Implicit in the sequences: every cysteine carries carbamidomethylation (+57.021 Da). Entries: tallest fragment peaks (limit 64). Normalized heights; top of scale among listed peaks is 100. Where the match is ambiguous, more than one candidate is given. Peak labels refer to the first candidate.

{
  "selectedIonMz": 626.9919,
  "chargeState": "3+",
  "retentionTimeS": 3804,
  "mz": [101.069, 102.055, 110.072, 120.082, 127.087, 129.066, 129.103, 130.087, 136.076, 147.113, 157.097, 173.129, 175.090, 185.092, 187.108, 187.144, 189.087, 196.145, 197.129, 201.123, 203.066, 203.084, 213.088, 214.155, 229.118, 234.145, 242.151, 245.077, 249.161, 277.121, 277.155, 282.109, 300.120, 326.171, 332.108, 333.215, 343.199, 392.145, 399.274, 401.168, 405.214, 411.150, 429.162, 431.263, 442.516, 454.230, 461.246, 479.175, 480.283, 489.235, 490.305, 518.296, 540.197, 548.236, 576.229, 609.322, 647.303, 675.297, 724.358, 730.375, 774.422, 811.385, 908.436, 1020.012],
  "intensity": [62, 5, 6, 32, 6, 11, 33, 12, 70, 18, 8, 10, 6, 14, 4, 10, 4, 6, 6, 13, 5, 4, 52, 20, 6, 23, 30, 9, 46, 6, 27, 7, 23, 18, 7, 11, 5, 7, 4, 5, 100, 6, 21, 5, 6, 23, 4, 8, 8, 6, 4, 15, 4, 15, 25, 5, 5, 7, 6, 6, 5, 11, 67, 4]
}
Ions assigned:
m/z 147.113: y1
m/z 234.145: y2
m/z 333.215: y3
m/z 480.283: y4
m/z 609.322: y5
m/z 724.358: y6
m/z 811.385: y7
m/z 908.436: y8
m/z 277.155: b2
m/z 405.214: b3
m/z 518.296: b4
m/z 730.375: b6
m/z 129.103: y1-H2O
m/z 130.087: y1-NH3
m/z 249.161: a2
m/z 490.305: a4
m/z 157.097: int PS-CO
m/z 185.092: int PS
m/z 187.108: int VS
m/z 201.123: int DL-CO
m/z 203.066: int SD
m/z 213.088: int PD
m/z 214.155: int IQ-CO
m/z 229.118: int DL
m/z 242.151: int IQ
m/z 245.077: int DE
m/z 277.121: int EF
m/z 282.109: int PSD-H2O
m/z 300.120: int PSD
m/z 326.171: int IPD
m/z 332.108: int SDE
m/z 392.145: int DEF
m/z 429.162: int PSDE
m/z 454.230: int QIPD
m/z 479.175: int SDEF
m/z 576.229: int PSDEF
m/z 675.297: int PSDEFV
m/z 102.055: immonium E
m/z 120.082: immonium F
m/z 136.076: immonium Y
Putative IDs:
1) YIQIPDLQPSDEFVSK (secure, 99%)
Molecular formula: C86H131N19O28
Monoisotopic mass: 1877.9411 Da
Error: +6.8 ppm
Explained intensity: 80%
Protein: Asparagine synthetase domain-containing protein (FUT82_08570, A0A0B7GPN4)
Location: 283-298
Measured neutral mass: 1877.954 Da

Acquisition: Conditions of this sample: material: cell pellet. Enzyme: trypsin. Spectra were acquired on Q Exactive.